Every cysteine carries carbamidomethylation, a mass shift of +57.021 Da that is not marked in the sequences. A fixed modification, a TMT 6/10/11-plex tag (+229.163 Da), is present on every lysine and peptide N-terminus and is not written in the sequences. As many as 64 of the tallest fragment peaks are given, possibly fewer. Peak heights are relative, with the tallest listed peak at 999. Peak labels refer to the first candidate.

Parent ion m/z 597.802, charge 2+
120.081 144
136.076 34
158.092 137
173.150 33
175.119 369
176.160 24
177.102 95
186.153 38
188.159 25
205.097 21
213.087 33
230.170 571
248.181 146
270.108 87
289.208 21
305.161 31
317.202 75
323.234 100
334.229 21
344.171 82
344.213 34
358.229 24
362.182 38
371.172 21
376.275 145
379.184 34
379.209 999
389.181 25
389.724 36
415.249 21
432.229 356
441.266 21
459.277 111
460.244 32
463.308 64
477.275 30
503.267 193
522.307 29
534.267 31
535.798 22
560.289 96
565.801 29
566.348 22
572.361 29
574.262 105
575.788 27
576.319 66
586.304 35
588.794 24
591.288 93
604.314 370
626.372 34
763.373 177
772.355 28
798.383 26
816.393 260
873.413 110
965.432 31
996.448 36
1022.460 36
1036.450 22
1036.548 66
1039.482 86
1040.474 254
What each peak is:
| m/z | ion |
|---|---|
| 175.12 | y1 +R |
| 379.21 | y3 +GF |
| 591.29 | y5 +PD |
| 763.37 | y7 +AT |
| 317.20 | b1 +S |
| 432.23 | b2 +D |
| 503.27 | b3 +A |
| 604.31 | b4 +T |
| 816.39 | b6 +PD |
| 873.41 | b7 +G |
| 158.09 | y1-NH3 |
| 305.16 | y2-NH3 |
| 362.18 | y3-NH3 |
| 574.26 | y5-NH3 |
| 586.30 | b4-H2O |
| 798.38 | b6-H2O |
| 289.21 | a1 |
| 576.32 | a4 |
| 588.79 | precursor-H2O++ |
| 177.10 | GF-CO internal |
| 205.10 | GF internal |
| 213.09 | PD internal |
| 270.11 | PDG internal |
| 120.08 | immonium F |
| 230.17 | tag ion |
Putative IDs: {"SDATPDGFR": 0.99}
PTMs: only the fixed ones | Formula: C48[13C]4H80N13[15N]O18 | Bond coverage: 7 of 8 | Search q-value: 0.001 | Source protein: Tenascin (TNC, P24821) | Residues: 1629-1637 | Precursor neutral mass: 1193.589 Da | Order not fixed by the main ion series: P5-D6

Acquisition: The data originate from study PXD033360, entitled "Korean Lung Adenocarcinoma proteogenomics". Origin (species): Homo sapiens. The sample: material: lung tissue; clinical group: never-smoker lung adenocarcinoma without EGFR or ALK alteration; extract: tryptic peptides, high-pH reversed-phase fraction, global proteome; fraction: 14. The proteins underwent trypsin digestion. Acquisition details: instrument Q Exactive, fragmentation HCD.